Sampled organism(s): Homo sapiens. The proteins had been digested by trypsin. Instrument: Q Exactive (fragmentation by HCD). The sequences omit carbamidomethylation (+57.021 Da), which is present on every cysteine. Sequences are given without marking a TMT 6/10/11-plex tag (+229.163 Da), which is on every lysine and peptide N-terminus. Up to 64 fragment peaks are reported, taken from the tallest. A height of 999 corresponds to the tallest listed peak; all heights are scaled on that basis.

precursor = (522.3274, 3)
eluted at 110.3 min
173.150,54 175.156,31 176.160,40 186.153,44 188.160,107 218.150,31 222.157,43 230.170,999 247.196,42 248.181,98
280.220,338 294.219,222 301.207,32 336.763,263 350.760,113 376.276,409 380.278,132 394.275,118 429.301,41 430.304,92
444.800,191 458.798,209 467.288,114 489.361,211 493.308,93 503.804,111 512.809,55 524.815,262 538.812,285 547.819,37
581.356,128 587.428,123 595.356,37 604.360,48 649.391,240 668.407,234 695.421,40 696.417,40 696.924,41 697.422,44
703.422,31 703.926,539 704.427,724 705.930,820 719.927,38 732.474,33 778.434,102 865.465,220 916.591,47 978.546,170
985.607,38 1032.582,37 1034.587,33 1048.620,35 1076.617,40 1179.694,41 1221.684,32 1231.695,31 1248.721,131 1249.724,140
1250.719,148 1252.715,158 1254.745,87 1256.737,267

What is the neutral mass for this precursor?
By the relation M = (m/z − 1.00728) × 3, M is 1563.960 Da.

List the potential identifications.
KLSECLK (very strong)

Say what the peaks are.
230.170 cleaved tag; 294.219 b1 2+; 350.760 b2 2+; 376.276 y1; 394.275 b3 2+; 458.798 b4 2+; 489.361 y2; 538.812 b5 2+; 587.428 b1; 595.356 b6 2+; 649.391 y3; 778.434 y4; 865.465 y5; 916.591 b4; 978.546 y6; 1048.620 a5; 1076.617 b5

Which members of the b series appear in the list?
b1, b2, b3, b4, b5 and b6.